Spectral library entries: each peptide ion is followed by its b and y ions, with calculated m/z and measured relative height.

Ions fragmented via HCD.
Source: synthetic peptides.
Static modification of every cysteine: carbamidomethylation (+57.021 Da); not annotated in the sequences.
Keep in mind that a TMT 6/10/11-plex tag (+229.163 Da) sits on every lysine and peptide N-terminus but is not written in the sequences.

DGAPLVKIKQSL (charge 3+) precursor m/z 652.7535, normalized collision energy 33
345.20 4929 <b1>
402.22 986 <b2>
473.26 6480 <b3>
570.36 8027 <b7++>
587.90 3519 <y6++>
626.91 5632 <b8++>
637.43 4788 <y7++>
683.39 1830 <b5>
704.45 4084 <y4>
742.50 9999 <y9++>
778.02 1408 <y10++>
782.46 1830 <b6>
805.53 1689 <b9++>
806.53 6757 <y11++>
817.53 2535 <y5>

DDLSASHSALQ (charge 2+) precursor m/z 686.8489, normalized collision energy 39
147.08 6264 <y1>
260.16 1010 <y2>
321.66 303 <y6++>
345.20 9999 <b1>
357.18 404 <y7++>
400.70 303 <y8++>
460.22 7475 <b2>
478.24 2929 <b7++>
521.75 5253 <b8++>
555.29 303 <y5>
557.27 1010 <b9++>
573.31 6264 <b3>
613.81 505 <b10++>
642.32 2020 <y6>
660.34 5151 <b4>
713.36 1413 <y7>
731.38 6664 <b5>
800.39 6059 <y8>
818.41 9896 <b6>
955.47 606 <b7>
1042.50 303 <b8>

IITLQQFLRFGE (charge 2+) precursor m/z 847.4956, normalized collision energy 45
148.06 900 <y1>
205.08 700 <y2>
343.25 9999 <b1>
352.15 500 <y3>
456.34 4499 <b2>
508.25 900 <y4>
557.39 6201 <b3>
621.34 800 <y5>
670.47 2900 <b4>
768.40 600 <y6>
798.53 2600 <b5>
896.46 400 <y7>
926.59 1300 <b6>
1024.52 500 <y8>
1137.61 500 <y9>
1238.65 800 <y10>
1351.74 900 <y11>

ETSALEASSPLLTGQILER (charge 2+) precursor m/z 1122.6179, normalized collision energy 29
175.12 4099 <y1>
304.16 800 <y2>
359.21 4899 <b1>
417.25 1300 <y3>
460.26 2900 <b2>
530.33 600 <y4>
547.29 2800 <b3>
618.33 6098 <b4>
658.39 600 <y5>
715.41 2099 <y6>
731.41 7099 <b5>
816.46 3100 <y7>
860.46 9999 <b6>
929.54 1800 <y8>
931.49 6201 <b7>
1018.53 5000 <b8>
1042.63 600 <y9>
1105.56 5800 <b9>
1139.68 8598 <y10>
1226.71 5200 <y11>
1313.74 6899 <y12>
1315.69 2300 <b11>
1384.78 9101 <y13>
1428.78 2400 <b12>
1513.82 6899 <y14>
1529.83 1300 <b13>
1586.85 700 <b14>
1626.91 3899 <y15>
1697.94 2400 <y16>
1714.91 600 <b15>
1784.98 2400 <y17>
1827.99 800 <b16>
1886.02 3300 <y18>

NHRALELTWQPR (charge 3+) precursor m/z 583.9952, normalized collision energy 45
175.12 9999 <y1>
241.14 700 <b2++>
272.17 4599 <y2>
319.19 900 <b3++>
344.21 3000 <b1>
354.71 400 <b4++>
400.23 1600 <y3>
411.25 500 <b5++>
475.77 4799 <b6++>
481.27 1500 <b2>
532.31 2099 <b7++>
582.84 1000 <b8++>
586.31 1600 <y4>
687.36 2199 <y5>
788.43 500 <b11++>
800.44 2800 <y6>
929.48 1700 <y7>
950.54 1000 <b6>
1042.57 1200 <y8>
1063.62 600 <b7>
1113.61 2099 <y9>
1164.67 400 <b8>

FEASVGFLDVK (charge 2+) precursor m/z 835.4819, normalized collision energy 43
376.28 7699 <y1>
377.24 5497 <b1>
475.34 9999 <y2>
506.28 8197 <b2>
547.33 100 <y8++>
577.32 4199 <b3>
590.37 1700 <y3>
664.35 5600 <b4>
703.46 900 <y4>
763.42 1500 <b5>
820.44 2800 <b6>
850.52 400 <y5>
907.55 1100 <y6>
967.51 1100 <b7>
1006.61 300 <y7>
1080.59 400 <b8>
1093.65 300 <y8>
1164.68 200 <y9>
1195.62 1200 <b9>
1293.73 100 <y10>
1294.69 200 <b10>

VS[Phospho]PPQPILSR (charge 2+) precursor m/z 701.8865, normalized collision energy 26
175.12 1400 <y1>
262.15 400 <y2>
329.24 1800 <b1>
375.24 300 <y3>
454.27 200 <y8++>
496.24 3701 <b2>
585.37 700 <y5>
810.48 300 <y7>
818.40 700 <b5>
907.54 9999 <y8>
1028.54 200 <b7>
1074.53 200 <y9>

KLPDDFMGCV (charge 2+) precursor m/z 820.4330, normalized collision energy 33
278.12 1600 <y2>
335.14 500 <y3>
466.18 300 <y4>
514.31 9999 <b5++>
587.43 1500 <b1>
587.85 3601 <b6++>
613.25 100 <y5>
653.37 3100 <b7++>
681.88 2099 <b8++>
700.51 1300 <b2>
761.89 1899 <b9++>
912.59 300 <b4>
940.35 400 <y8>
1027.62 700 <b5>
1053.44 200 <y9>
1174.69 500 <b6>
1305.73 400 <b7>
1362.75 400 <b8>